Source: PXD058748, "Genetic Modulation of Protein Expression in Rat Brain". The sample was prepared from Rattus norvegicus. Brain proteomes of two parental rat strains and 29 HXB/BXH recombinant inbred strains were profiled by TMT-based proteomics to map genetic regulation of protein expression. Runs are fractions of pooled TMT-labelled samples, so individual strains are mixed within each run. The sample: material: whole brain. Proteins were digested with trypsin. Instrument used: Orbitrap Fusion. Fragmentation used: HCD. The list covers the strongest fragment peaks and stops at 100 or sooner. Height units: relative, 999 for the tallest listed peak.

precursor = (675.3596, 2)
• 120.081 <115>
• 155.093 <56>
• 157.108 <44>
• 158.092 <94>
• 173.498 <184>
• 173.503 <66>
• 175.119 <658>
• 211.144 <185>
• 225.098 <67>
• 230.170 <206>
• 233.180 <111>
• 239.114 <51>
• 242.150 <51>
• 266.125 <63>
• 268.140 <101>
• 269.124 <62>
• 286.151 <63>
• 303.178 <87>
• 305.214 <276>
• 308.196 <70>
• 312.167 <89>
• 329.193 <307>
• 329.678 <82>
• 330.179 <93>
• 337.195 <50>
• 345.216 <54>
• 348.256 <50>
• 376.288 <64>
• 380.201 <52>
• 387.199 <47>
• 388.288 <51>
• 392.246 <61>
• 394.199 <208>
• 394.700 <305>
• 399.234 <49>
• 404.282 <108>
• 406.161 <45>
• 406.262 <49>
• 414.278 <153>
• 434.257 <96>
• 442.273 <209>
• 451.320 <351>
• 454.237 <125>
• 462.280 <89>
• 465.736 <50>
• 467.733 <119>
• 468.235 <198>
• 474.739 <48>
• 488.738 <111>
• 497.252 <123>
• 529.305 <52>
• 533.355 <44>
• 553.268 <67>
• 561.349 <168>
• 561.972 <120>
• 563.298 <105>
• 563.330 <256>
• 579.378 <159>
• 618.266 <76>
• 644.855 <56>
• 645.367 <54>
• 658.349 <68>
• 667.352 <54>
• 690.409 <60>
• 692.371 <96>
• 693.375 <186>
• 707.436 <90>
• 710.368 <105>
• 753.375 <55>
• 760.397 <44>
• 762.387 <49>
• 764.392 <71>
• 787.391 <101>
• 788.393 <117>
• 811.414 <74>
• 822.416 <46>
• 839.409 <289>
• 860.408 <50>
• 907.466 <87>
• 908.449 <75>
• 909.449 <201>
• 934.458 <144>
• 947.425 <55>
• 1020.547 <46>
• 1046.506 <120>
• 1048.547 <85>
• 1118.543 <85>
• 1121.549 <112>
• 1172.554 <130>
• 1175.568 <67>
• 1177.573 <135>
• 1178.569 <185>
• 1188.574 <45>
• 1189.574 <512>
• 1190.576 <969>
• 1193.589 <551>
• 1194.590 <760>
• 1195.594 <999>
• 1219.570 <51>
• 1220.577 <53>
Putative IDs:
1) [+304.2071]-HSEEFLQR, probability 99%
Modified residues: a TMTpro tag on the N-terminus
Formula: C53[13C]7H93N15[15N]2O18
Mass error: -1.0 ppm
Cleavages seen: 7 of 7
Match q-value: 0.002
Species: Rattus norvegicus
Ion assignments: y1 (175.119); y2 (303.178); y4 (563.330); y5 (692.371); y7 (908.449); b1 (442.273); b2 (529.305); b3 (658.349); b4 (787.391); b4++ (394.199); b5 (934.458); b5++ (467.733); y1-H2O (157.108); y1-NH3 (158.092); y2-NH3 (286.151); y3-NH3 (399.234); a1 (414.278); immonium F (120.081); tag ion (305.214)